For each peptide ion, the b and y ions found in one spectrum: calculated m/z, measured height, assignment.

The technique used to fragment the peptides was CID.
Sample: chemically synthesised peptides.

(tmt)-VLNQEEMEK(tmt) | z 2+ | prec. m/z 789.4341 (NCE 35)
329.2386	590 (b1)
376.2757	560 (y1)
442.3227	510 (b2)
505.3183	210 (y2)
511.7549	20 (y6^2)
556.3656	370 (b3)
636.3588	650 (y3)
684.4242	400 (b4)
765.4014	570 (y4)
813.4668	370 (b5)
894.4440	470 (y5)
942.5094	510 (b6)
1022.5026	240 (y6)
1073.5498	260 (b7)
1136.5455	810 (y7)
1202.5924	570 (b8)
1249.6295	1000 (y8)

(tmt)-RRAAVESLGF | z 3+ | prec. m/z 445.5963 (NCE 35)
166.0863	120 (y1)
223.1077	140 (y2)
456.7825	50 (b6^2)
500.2985	130 (b7^2)
542.3724	150 (b2)
556.8405	430 (b8^2)
585.3513	1000 (b9^2)

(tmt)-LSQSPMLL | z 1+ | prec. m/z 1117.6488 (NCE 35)
343.2543	50 (b1)
430.2863	80 (b2)
473.2792	30 (y4)
558.3448	280 (b3)
560.3112	20 (y5)
645.3769	630 (b4)
742.4297	20 (b5)
775.4019	10 (y7)
873.4702	490 (b6)
986.5542	1000 (b7)

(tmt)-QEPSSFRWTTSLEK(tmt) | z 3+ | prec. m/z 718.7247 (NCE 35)
358.2288	130 (b1)
376.2757	150 (y1)
487.2714	320 (b2)
505.3183	120 (y2)
531.2825	140 (b7^2)
584.3242	20 (b3)
618.4024	100 (y3)
624.3221	10 (b8^2)
625.3588	20 (y8^2)
671.3562	40 (b4)
674.8460	30 (b9^2)
698.8929	60 (y9^2)
705.4344	120 (y4)
742.4089	30 (y10^2)
758.3882	50 (b5)
768.8859	40 (b11^2)
785.9250	20 (y11^2)
806.4821	120 (y5)
825.4279	140 (b12^2)
834.4514	1000 (y12^2)
889.9492	290 (b13^2)
898.9727	330 (y13^2)
905.4566	50 (b6)
907.5298	90 (y6)
1093.6091	100 (y7)

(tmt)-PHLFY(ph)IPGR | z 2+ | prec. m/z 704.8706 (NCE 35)
232.1404	40 (y2)
329.1932	690 (y3)
343.1571	30 (y5^2)
362.7208	30 (b4^2)
442.2773	220 (y4)
464.2819	540 (b2)
473.2333	100 (y7^2)
484.2357	400 (b5^2)
540.7777	40 (b6^2)
541.7628	40 (y8^2)
577.3660	630 (b3)
589.3041	20 (b7^2)
617.8148	60 (b8^2)
685.3069	320 (y5)
724.4344	330 (b4)
832.3753	840 (y6)
945.4594	480 (y7)
967.4641	360 (b5)
1080.5481	1000 (b6)
1082.5183	370 (y8)
1177.6008	30 (b7)
1234.6223	310 (b8)

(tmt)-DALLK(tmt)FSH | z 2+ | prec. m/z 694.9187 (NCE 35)
243.1088	20 (y2)
345.1971	360 (b1)
374.2212	10 (y4^2)
390.1772	50 (y3)
416.2343	120 (b2)
430.7632	20 (y5^2)
487.3052	30 (y6^2)
500.3338	350 (b5^2)
522.8238	70 (y7^2)
529.3184	210 (b3)
573.8680	470 (b6^2)
617.3840	1000 (b7^2)
642.4024	190 (b4)
747.4351	150 (y4)
860.5192	140 (y5)
973.6032	70 (y6)
999.6603	90 (b5)
1044.6404	490 (y7)
1146.7288	40 (b6)
1233.7607	260 (b7)

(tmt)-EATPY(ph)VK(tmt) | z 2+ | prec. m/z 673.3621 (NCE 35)
359.2128	190 (b1)
376.2757	230 (y1)
430.2499	230 (b2)
458.7408	10 (y5^2)
475.3441	20 (y2)
531.2976	850 (b3)
628.3503	30 (b4)
718.3738	20 (y3)
815.4266	1000 (y4)
871.3800	20 (b5)
916.4742	220 (y5)
970.4484	120 (b6)
987.5114	60 (y6)

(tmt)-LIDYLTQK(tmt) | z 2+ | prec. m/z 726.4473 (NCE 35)
343.2543	290 (b1)
376.2757	320 (y1)
456.3383	170 (b2)
504.3343	130 (y2)
555.3239	10 (y7^2)
571.3653	1000 (b3)
605.3820	260 (y3)
718.4661	350 (y4)
734.4286	100 (b4)
847.5127	190 (b5)
881.5294	930 (y5)
948.5604	140 (b6)
996.5563	290 (y6)
1076.6189	170 (b7)
1109.6404	230 (y7)

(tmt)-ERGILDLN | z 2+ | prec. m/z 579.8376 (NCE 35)
343.2133	20 (b4^2)
359.2128	10 (b1)
399.7554	50 (b5^2)
457.2689	730 (b6^2)
474.2558	10 (y4)
513.8109	190 (b7^2)
515.3139	80 (b2)
572.3354	1000 (b3)
798.5035	10 (b5)
800.4625	10 (y7)
913.5305	20 (b6)
1026.6145	20 (b7)

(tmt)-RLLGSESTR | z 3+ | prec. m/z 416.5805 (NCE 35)
175.1190	439 (y1)
193.6393	184 (b1^2)
246.6243	20 (y4^2)
250.1813	92 (b2^2)
276.1666	102 (y2)
290.1403	41 (y5^2)
306.7234	82 (b3^2)
318.6510	61 (y6^2)
335.2341	122 (b4^2)
363.1987	755 (y3)
375.1931	31 (y7^2)
378.7501	255 (b5^2)
386.2713	194 (b1)
431.7351	20 (y8^2)
443.2714	1000 (b6^2)
486.7874	521 (b7^2)
492.2412	428 (y4)
537.3113	979 (b8^2)
579.2733	255 (y5)
636.2947	490 (y6)
669.4609	20 (b4)
749.3788	51 (y7)
862.4629	31 (y8)
972.5676	10 (b7)

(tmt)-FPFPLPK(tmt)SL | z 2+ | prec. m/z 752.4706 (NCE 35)
377.2386	390 (b1)
442.2943	30 (y6^2)
474.2914	30 (b2)
515.8286	20 (y7^2)
564.3549	70 (y8^2)
576.3918	10 (y3)
621.3598	180 (b3)
643.4073	90 (b7^2)
673.4446	450 (y4)
686.9233	130 (b8^2)
718.4125	10 (b4)
786.5287	30 (y5)
831.4966	140 (b5)
883.5814	410 (y6)
1030.6498	50 (y7)
1127.7026	1000 (y8)

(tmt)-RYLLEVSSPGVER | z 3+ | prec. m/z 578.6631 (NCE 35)
175.1190	120 (y1)
193.6393	10 (b1^2)
230.6293	120 (y4^2)
275.1710	30 (b2^2)
279.1557	120 (y5^2)
304.1616	10 (y2)
322.6718	80 (y6^2)
331.7130	60 (b3^2)
366.1878	10 (y7^2)
386.2713	60 (b1)
388.2550	150 (b4^2)
403.2299	20 (y3)
415.7220	20 (y8^2)
452.7763	660 (b5^2)
460.2514	120 (y4)
480.2433	60 (y9^2)
502.3105	210 (b6^2)
536.7853	160 (y10^2)
545.8265	270 (b7^2)
549.3347	40 (b2)
557.3042	1000 (y5)
589.3425	140 (b8^2)
637.8690	50 (b9^2)
644.3362	220 (y6)
662.4187	40 (b3)
666.3797	400 (b10^2)
674.8590	100 (y12^2)
715.9139	200 (b11^2)
731.3682	440 (y7)
775.5027	40 (b4)
780.4352	770 (b12^2)
830.4366	270 (y8)
904.5453	110 (b5)
959.4792	70 (y9)
1003.6138	70 (b6)
1072.5634	30 (y10)
1090.6458	20 (b7)
1177.6779	40 (b8)

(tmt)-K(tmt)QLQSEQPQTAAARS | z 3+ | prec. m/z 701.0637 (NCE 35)
294.2177	50 (b1^2)
333.1881	20 (y3)
358.2470	110 (b2^2)
401.2143	160 (y8^2)
404.2252	50 (y4)
414.7890	190 (b3^2)
465.2436	80 (y9^2)
475.2623	70 (y5)
478.8183	290 (b4^2)
522.3343	150 (b5^2)
573.2809	130 (y11^2)
576.3100	140 (y6)
586.8556	470 (b6^2)
587.4281	510 (b1)
637.3102	190 (y12^2)
650.8849	860 (b7^2)
704.3686	40 (y7)
715.4867	50 (b2)
763.4406	160 (b9^2)
801.4213	1000 (y8)
813.9644	90 (b10^2)
828.5707	50 (b3)
849.4830	80 (b11^2)
885.0015	110 (b12^2)
920.5201	50 (b13^2)
929.4799	250 (y9)
956.6293	70 (b4)
1043.6614	20 (b5)
1058.5225	70 (y10)
1145.5546	170 (y11)
1172.7040	70 (b6)
1273.6132	60 (y12)
1300.7626	100 (b7)
1386.6971	20 (y13)
1514.7557	10 (y14)